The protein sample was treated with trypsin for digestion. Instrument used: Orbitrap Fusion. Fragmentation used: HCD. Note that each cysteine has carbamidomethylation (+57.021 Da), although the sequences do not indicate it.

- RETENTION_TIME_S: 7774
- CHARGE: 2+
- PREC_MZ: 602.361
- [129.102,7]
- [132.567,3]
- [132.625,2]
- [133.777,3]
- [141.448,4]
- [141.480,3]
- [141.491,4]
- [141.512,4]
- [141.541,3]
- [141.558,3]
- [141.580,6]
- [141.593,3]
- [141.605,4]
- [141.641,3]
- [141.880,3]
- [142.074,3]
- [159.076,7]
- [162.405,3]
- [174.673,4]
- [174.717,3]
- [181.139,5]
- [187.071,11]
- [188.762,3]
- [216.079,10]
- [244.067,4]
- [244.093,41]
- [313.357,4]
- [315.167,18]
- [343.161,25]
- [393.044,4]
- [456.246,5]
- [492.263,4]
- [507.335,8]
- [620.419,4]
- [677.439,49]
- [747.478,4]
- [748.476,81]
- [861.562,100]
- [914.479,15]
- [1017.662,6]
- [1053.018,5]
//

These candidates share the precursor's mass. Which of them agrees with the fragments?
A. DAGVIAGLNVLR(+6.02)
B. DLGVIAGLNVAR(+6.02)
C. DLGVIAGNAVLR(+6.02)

Result: A, DAGVIAGLNVLR(+6.02).

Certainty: near certain, 99%
Explained peaks: 181.139 y1, 507.335 y4, 620.419 y5, 677.439 y6, 748.476 y7, 861.562 y8, 1017.662 y10, 187.071 b2, 244.093 b3, 343.161 b4, 456.246 b5, 159.076 a2, 315.167 a4